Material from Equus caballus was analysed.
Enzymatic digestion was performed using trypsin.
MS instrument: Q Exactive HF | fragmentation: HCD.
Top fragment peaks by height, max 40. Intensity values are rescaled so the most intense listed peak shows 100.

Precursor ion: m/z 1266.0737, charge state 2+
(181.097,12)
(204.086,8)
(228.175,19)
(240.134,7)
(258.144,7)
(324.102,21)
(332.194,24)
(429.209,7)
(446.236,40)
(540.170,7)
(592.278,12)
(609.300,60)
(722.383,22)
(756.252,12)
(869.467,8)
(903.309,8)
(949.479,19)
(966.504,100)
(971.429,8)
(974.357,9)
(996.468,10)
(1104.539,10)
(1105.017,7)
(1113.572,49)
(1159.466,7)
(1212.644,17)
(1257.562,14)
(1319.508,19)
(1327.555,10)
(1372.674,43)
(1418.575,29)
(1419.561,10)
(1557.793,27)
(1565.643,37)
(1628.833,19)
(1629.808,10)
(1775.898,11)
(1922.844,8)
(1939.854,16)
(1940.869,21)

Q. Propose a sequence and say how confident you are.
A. YC[+57.0215]TDTDFAK[+57.0215]C[+57.0215]VFPFIYNGQK [0.90]

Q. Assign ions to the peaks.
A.
y2-NH3: 258.14
b2: 324.10
y3: 332.19
y4-NH3: 429.21
y4: 446.24
y5-NH3: 592.28
y5: 609.30
y6: 722.38
b6: 756.25
y8-NH3: 949.48
y8: 966.50
b8: 974.36
y9: 1113.57
b9: 1159.47
y10: 1212.64
prec-NH3++: 1257.56
b10: 1319.51
y11: 1372.67
b11: 1418.58
y12: 1557.79
b12: 1565.64
y13: 1628.83
y14: 1775.90
b15: 1922.84

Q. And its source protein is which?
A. Fibronectin type-II domain-containing protein (A0A3Q2I063), residues 92 to 111; the same sequence is also encoded elsewhere (other genes: 3).

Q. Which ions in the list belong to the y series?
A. y3, y4, y5, y6, y8, y9, y10, y11, y12, y13 and y14.

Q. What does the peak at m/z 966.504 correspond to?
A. m/z 966.504 represents y8, namely the last 8 residues (PFIYNGQK), charge 1+.